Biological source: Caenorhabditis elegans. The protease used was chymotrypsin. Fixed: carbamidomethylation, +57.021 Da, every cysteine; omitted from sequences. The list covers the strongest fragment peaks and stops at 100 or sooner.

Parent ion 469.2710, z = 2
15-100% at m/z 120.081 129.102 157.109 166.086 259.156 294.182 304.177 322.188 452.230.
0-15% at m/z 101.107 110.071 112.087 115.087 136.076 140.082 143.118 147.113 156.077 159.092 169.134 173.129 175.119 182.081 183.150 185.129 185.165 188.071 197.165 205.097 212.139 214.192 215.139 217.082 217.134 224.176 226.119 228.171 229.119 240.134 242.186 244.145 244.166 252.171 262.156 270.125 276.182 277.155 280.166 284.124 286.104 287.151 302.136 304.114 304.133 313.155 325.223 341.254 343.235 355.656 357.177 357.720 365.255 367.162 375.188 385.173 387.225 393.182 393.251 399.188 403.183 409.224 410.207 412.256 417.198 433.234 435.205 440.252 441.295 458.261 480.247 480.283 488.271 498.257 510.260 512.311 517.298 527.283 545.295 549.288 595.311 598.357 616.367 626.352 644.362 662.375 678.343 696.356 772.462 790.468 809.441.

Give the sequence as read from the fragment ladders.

Precursor m/z 469.2710 at 2+ works out to 936.527 Da neutral mass.

y series (read from the C-terminus; start 19.018, water plus a proton):
y1 166.086: +147.068 = F
y2 294.182: +128.096 = K
y3 393.251: +99.069 = V
y4 480.283: +87.032 = S
y5 595.311: +115.028 = D
y6 696.356: +101.045 = T
y7 809.441: +113.085 = L/I
MH+ exceeds the last y ion by 128.09, corresponding to K

b ladder (N-terminus first), start = proton (1.007):
b2 242.186: +241.179 = a gap consistent with K + L/I
b3 343.235: +101.049 = T
b4 458.261: +115.026 = D
b5 545.295: +87.034 = S
b6 644.362: +99.067 = V
b7 772.462: +128.100 = K
Final b -> MH+ less water: 147.06 = F

Matched peptide: KITDSVKF. Calculated mass: 936.528 Da. The masses do not tell L from I, so that choice is not read from the ladders.

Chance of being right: 99%
Interpreted peaks: {"y1": 166.086, "y2": 294.182, "y3": 393.251, "y4": 480.283, "y5": 595.311, "y6": 696.356, "y7": 809.441, "b2": 242.186, "b3": 343.235, "b4": 458.261, "b5": 545.295, "b6": 644.362, "b7": 772.462, "y2-NH3": 277.155, "y6-H2O": 678.343, "b2-H2O": 224.176, "b3-H2O": 325.223, "b4-H2O": 440.252, "b5-H2O": 527.283, "b6-H2O": 626.352, "a1": 101.107, "a2": 214.192, "a5": 517.298, "a6": 616.367, "imm F": 120.081}